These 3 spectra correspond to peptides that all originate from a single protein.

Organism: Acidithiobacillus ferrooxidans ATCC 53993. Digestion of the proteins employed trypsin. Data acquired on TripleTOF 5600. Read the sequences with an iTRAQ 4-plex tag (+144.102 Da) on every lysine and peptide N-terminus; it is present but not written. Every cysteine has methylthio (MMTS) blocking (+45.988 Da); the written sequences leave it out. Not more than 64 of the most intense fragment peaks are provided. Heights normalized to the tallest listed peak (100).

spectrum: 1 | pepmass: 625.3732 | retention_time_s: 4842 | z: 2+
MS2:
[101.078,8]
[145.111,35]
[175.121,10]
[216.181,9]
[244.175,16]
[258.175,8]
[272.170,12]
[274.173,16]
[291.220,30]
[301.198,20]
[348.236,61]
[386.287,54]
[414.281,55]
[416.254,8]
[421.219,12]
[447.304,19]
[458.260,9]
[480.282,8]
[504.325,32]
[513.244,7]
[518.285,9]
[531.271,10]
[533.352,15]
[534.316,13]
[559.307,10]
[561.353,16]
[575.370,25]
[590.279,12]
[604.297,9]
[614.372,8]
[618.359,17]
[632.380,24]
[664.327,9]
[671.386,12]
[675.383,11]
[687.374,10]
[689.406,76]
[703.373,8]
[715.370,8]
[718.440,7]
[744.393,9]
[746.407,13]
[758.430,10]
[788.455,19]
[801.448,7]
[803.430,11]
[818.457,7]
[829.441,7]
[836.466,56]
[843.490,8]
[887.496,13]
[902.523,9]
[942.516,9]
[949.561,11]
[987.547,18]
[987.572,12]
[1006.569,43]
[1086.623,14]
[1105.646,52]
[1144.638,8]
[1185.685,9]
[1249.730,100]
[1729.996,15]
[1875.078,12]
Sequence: VGLFGGAGVGK
Chance of being right: 99%
Fragment matches: 216.18: a1+, 244.18: b1+, 291.22: y1+, 301.20: b2+, 348.24: y2+, 386.29: a3+, 414.28: b3+, 447.30: y3+, 504.33: y4+, 533.35: a4+, 561.35: b4+, 575.37: y5+, 632.38: y6+, 675.38: b6+, 689.41: y7+, 836.47: y8+, 902.52: b9+, 949.56: y9+, 1006.57: y10+

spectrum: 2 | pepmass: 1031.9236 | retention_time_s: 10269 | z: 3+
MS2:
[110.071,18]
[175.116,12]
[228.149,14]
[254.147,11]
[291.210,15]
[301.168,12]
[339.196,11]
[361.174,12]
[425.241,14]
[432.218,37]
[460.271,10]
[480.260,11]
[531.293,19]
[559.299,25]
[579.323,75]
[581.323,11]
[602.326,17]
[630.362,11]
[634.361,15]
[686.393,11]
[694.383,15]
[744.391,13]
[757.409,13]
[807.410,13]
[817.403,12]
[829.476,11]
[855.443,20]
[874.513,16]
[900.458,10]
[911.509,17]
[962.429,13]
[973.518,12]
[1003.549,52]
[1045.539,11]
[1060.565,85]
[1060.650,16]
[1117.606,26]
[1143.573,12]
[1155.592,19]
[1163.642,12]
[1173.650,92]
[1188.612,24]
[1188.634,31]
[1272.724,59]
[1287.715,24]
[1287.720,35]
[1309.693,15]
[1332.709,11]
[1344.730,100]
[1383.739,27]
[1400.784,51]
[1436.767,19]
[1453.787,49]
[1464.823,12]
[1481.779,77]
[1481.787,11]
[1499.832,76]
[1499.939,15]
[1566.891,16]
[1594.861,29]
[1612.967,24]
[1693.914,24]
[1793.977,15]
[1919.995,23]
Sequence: SEAVAKENAVGHIVQVIGPVIDVAFSR
Chance of being right: 90%
Fragment matches: 110.07: Imm-H, 175.12: y1+, 254.15: int. GPV, 432.22: b3+, 480.26: y4+, 531.29: b4+, 559.30: b8++, 579.32: y5+, 602.33: b5+, 874.51: b6+, 911.51: b15++, 1003.55: b7+, 1060.57: y10+, 1117.61: b8+, 1173.65: y11+, 1188.63: b9+, 1272.72: y12+, 1287.72: b10+, 1344.73: b11+, 1383.74: y13-NH3+, 1400.78: y13+, 1453.79: a12+, 1481.79: b12+, 1499.83: y14+, 1594.86: b13+, 1612.97: y15+, 1693.91: b14+

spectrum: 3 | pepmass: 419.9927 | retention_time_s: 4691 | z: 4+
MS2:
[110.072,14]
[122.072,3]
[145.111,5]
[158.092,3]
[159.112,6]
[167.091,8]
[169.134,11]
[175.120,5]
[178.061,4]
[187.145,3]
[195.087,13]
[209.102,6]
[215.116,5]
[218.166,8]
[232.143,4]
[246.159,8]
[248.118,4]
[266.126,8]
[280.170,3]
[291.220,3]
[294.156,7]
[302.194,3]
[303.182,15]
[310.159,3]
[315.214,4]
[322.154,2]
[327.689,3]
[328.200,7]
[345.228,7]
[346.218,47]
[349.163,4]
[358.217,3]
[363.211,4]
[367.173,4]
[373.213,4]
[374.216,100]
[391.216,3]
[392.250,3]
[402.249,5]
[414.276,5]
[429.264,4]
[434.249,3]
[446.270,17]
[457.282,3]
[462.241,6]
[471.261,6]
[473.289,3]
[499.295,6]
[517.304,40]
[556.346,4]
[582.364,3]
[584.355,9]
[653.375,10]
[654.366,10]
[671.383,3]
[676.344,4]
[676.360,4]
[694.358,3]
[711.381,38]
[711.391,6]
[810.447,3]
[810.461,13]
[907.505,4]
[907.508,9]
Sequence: TGAPISVPVGHATLGR
Chance of being right: 99%
Fragment matches: 110.07: Imm-H, 145.11: intact tag, 158.09: y1-NH3+, 167.09: int. GH-CO, 175.12: y1+, 195.09: int. GH, 209.10: int. HA, 215.12: y2-NH3+, 218.17: a1+, 232.14: y2+, 246.16: b1+, 266.13: int. GHA, 294.16: int. VGH, 303.18: b2+, 327.69: y6++, 328.20: y3-NH3+, 345.23: y3+, 346.22: a3+, 367.17: int. GHAT, 374.22: b3+, 446.27: y4+, 471.26: b4+, 499.30: y5-H2O+, 517.30: y5+, 584.36: b5+, 653.38: b6-H2O+, 654.37: y6+, 671.38: b6+, 694.36: y7-NH3+, 711.39: y7+, 810.46: y8+, 907.51: y9+

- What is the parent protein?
  ATP synthase subunit beta (atpD, A0A2W1K1F3).

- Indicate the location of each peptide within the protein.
  SEAVAKENAVGHIVQVIGPVIDVAFSR (2-28), TGAPISVPVGHATLGR (78-93), VGLFGGAGVGK (152-162).

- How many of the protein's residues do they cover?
  The peptides include 54 of the 469 residues of the protein (12%).